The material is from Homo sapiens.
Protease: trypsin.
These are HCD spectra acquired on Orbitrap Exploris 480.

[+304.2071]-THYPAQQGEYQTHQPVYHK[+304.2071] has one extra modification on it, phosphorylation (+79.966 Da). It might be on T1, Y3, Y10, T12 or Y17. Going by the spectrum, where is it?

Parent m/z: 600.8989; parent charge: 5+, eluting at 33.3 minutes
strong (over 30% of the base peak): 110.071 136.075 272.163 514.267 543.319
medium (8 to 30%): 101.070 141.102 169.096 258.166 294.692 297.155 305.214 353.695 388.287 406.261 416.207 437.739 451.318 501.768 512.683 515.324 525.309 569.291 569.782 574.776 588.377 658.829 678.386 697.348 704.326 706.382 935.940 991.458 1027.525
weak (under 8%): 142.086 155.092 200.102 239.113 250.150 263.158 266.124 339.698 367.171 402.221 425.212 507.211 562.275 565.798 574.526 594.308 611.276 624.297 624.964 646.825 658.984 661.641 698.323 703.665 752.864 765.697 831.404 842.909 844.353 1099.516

For y3^2 at 416.207, y5^2 at 514.267 and y5 at 1027.525, Y17 gives a match and placement on T12 gives none. Looking at y3^2 at 416.207, y5^2 at 514.267 and y5 at 1027.525, the match is with Y17, not with Y10. The ions y5^2 at 514.267, b3 at 706.382 and y5 at 1027.525 fit Y17 and not Y3. The site of modification is Y17; the peptide is [+304.2071]-THYPAQQGEYQTHQPVY[+79.9663]HK[+304.2071].

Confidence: 0.99
Ion assignments: 101.070 is imm(Q); 110.071 is imm(H); 136.075 is imm(Y); 141.102 is PA-CO internal; 169.096 is PA internal; 200.102 is AQ internal; 239.113 is TH internal; 263.158 is b2-H2O^2; 266.124 is HQ internal; 272.163 is b2^2; 294.692 is y2^2; 297.155 is PAQ internal; 305.214 is cleaved tag; 353.695 is b3^2; 367.171 is QTH internal; 402.221 is b4^2; 406.261 is b1; 416.207 is y3^2; 425.212 is PAQQ internal; 437.739 is b5^2; 451.318 is y1; 501.768 is b6^2; 514.267 is y5^2; 515.324 is a2; 525.309 is b2-H2O; 543.319 is b2; 562.275 is y10^3; 565.798 is b7^2; 569.782 is y6-NH3^2; 588.377 is y2; 594.308 is b8^2; 611.276 is PAQQGE internal; 624.297 is y12^3; 646.825 is y7^2; 658.829 is b9^2; 678.386 is a3; 697.348 is y8^2; 706.382 is b3; 752.864 is y9-NH3^2; 765.697 is y16^3; 831.404 is y3; 842.909 is y10^2; 935.940 is y12^2; 991.458 is y13-NH3^2; 1027.525 is y5; 1099.516 is y15^2